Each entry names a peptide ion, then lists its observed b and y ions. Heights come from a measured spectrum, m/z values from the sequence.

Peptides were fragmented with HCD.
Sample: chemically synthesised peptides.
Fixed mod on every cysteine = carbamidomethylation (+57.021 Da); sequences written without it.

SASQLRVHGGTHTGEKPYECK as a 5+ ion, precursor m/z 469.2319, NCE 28
147.113 (255) [y1]
159.076 (823) [b2]
307.143 (548) [y2]
348.655 (666) [y5^2]
412.702 (118) [y6^2]
436.186 (137) [y3]
463.904 (78) [b14^3]
468.754 (509) [b9^2]
488.558 (176) [y13^3]
497.265 (235) [b10^2]
505.734 (176) [y8^2]
534.244 (137) [y14^3]
556.258 (392) [y9^2]
567.267 (78) [y15^3]
599.249 (235) [y4]
616.318 (118) [b12^2]
619.300 (98) [y16^3]
624.788 (59) [y10^2]
656.995 (588) [y17^3]
695.353 (59) [b14^2]
696.302 (999) [y5]
699.681 (98) [y18^3]
703.822 (78) [y12^2]
732.333 (411) [y13^2]
752.371 (59) [y20^3]
1010.461 (78) [y8]
1111.509 (59) [y9]
1743.889 (59) [b17]

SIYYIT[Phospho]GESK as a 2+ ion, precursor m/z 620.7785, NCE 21
147.113 (20) [y1]
201.123 (430) [b2]
234.145 (40) [y2]
364.187 (190) [b3]
420.209 (60) [y4]
520.720 (689) [y8^2]
527.250 (70) [b4]
577.262 (20) [y9^2]
601.223 (90) [y5]
640.334 (20) [b5]
714.307 (200) [y6]
877.370 (390) [y7]
878.370 (90) [b7]
1040.434 (999) [y8]

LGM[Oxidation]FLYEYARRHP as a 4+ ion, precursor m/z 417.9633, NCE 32
116.071 (120) [y1]
137.082 (40) [y3^3]
171.113 (50) [b2]
253.130 (50) [y2]
283.169 (50) [y4^2]
318.148 (509) [b3]
318.688 (10) [y5^2]
364.518 (10) [y8^3]
400.220 (220) [y6^2]
409.231 (20) [y3]
464.741 (509) [y7^2]
546.273 (999) [y8^2]
578.301 (30) [b5]
602.815 (90) [y9^2]
676.349 (140) [y10^2]

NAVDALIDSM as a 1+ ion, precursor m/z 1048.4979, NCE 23
186.087 (10) [b2]
285.156 (60) [b3]
400.183 (40) [b4]
465.201 (30) [y4]
471.220 (280) [b5]
578.285 (110) [y5]
584.304 (999) [b6]
649.323 (60) [y6]
697.388 (749) [b7]
764.349 (90) [y7]
812.415 (340) [b8]
863.418 (70) [y8]
899.447 (360) [b9]

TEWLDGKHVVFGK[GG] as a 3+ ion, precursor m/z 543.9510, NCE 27
231.098 (999) [b2]
261.156 (250) [y1]
318.177 (240) [y2]
417.177 (210) [b3]
464.772 (70) [y7^2]
465.246 (220) [y3]
484.235 (90) [b8^2]
493.283 (60) [y8^2]
530.261 (50) [b4]
533.769 (130) [b9^2]
550.796 (170) [y9^2]
564.314 (100) [y4]
583.304 (80) [b10^2]
607.338 (250) [y10^2]
645.288 (30) [b5]
656.838 (50) [b11^2]
685.349 (80) [b12^2]
700.378 (869) [y11^2]
764.899 (60) [y12^2]
800.441 (20) [y6]
967.463 (20) [b8]
1066.532 (30) [b9]
1100.585 (50) [y9]
1165.600 (40) [b10]

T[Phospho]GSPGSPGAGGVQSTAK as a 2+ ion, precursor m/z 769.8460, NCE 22
326.075 (50) [b3]
406.230 (10) [y4]
534.288 (10) [y5]
567.181 (60) [b6]
607.312 (999) [y14^2]
650.828 (20) [y15^2]
747.400 (30) [y8]
972.511 (220) [y11]
1059.543 (20) [y12]
1213.617 (70) [y14]

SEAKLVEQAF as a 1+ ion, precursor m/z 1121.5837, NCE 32
166.086 (20) [y1]
217.082 (180) [b2]
288.119 (210) [b3]
365.182 (30) [y3]
416.214 (350) [b4]
529.298 (999) [b5]
628.366 (639) [b6]
757.409 (220) [b7]
834.472 (90) [y7]
885.468 (160) [b8]
905.509 (80) [y8]
956.505 (170) [b9]